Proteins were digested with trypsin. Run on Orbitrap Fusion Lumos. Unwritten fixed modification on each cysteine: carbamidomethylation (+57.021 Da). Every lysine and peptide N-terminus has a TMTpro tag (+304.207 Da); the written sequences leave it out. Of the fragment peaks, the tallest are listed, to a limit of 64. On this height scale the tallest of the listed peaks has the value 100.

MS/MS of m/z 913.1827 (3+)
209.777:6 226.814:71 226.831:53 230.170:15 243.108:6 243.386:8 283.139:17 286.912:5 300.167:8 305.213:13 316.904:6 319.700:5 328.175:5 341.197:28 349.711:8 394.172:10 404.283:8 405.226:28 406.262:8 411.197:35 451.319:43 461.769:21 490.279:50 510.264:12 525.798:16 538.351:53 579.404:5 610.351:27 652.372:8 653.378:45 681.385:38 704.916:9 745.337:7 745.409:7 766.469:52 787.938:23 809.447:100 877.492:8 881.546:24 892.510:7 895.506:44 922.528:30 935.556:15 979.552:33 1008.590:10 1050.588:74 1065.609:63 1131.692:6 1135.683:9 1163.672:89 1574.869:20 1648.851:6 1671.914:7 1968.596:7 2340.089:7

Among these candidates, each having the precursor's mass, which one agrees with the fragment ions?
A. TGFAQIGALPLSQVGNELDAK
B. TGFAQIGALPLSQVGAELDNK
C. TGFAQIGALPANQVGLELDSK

TGFAQIGALPANQVGLELDSK, listed as C.

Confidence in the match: 99%
Ion assignments:
- 243.108: NQ internal
- 283.139: PAN internal
- 305.213: intact tag
- 406.262: b1
- 411.197: PANQ internal
- 451.319: y1
- 510.264: PANQV internal
- 538.351: y2
- 610.351: b3
- 653.378: y3
- 681.385: b4
- 766.469: y4
- 787.938: y12(2+)
- 809.447: b5
- 877.492: y5-18
- 895.506: y5
- 922.528: b6
- 979.552: b7
- 1008.590: y6
- 1050.588: b8
- 1065.609: y7
- 1135.683: a9
- 1163.672: b9
- 1574.869: y12